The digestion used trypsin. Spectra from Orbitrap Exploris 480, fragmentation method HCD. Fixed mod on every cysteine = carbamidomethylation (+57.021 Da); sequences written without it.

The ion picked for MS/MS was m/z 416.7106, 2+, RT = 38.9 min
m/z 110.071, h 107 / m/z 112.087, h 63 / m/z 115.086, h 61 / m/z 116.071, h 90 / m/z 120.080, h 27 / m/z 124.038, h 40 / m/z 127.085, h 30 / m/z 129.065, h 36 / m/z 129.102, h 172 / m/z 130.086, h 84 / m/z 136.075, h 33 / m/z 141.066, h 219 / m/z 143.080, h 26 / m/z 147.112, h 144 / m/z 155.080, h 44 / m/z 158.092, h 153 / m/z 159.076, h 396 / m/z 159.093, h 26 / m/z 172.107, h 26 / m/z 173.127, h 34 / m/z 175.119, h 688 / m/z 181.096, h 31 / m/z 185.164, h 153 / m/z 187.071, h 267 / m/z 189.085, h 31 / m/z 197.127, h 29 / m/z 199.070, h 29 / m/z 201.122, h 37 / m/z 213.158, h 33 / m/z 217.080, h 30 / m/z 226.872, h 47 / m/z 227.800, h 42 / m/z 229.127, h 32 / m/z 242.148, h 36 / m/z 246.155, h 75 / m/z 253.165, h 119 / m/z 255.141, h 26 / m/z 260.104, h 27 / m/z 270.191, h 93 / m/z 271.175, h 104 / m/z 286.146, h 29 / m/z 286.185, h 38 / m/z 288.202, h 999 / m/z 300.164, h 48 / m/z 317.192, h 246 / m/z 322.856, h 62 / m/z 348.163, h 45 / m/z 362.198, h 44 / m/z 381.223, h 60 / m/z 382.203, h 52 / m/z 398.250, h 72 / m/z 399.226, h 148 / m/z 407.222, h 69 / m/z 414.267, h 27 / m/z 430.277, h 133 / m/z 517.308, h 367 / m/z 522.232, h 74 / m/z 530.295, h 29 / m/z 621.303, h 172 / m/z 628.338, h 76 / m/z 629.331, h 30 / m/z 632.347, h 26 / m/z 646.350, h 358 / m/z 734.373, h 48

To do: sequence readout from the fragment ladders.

Precursor (2+) at m/z 416.7106: neutral mass 831.407 Da.

We read the y series from the C-terminus, starting from water plus a proton (19.018):
y1 175.119: +156.101 = R
y2 246.155: +71.036 = A
y3 317.192: +71.037 = A
y4 430.277: +113.085 = L/I
y5 517.308: +87.031 = S
y6 646.350: +129.042 = E
The gap from the last y ion to the whole peptide (MH+) is 186.06, which corresponds to possibly W, or A + D, or E + G (order not shown)

Together the steps give (186.06 Da)ESLAAR, with each open stretch written as its mass. Each L may be isoleucine.

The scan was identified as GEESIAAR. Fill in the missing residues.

- GE: calculated 186.064, observed 186.06
Total: 831.409 Da calculated, 831.407 Da from the precursor.

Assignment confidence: confident, 99%
Peaks accounted for: 112.087 = immonium R-NH3; 115.086 = int. AA-CO; 143.080 = int. AA; 158.092 = y1-NH3; 159.076 = a2; 173.127 = int. SI-CO; 175.119 = y1; 187.071 = b2; 189.085 = int. ES-CO; 199.070 = int. ES-H2O; 201.122 = int. SI; 217.080 = int. ES; 229.127 = y2-NH3; 246.155 = y2; 300.164 = y3-NH3; 317.192 = y3; 430.277 = y4; 517.308 = y5; 628.338 = y6-H2O; 646.350 = y6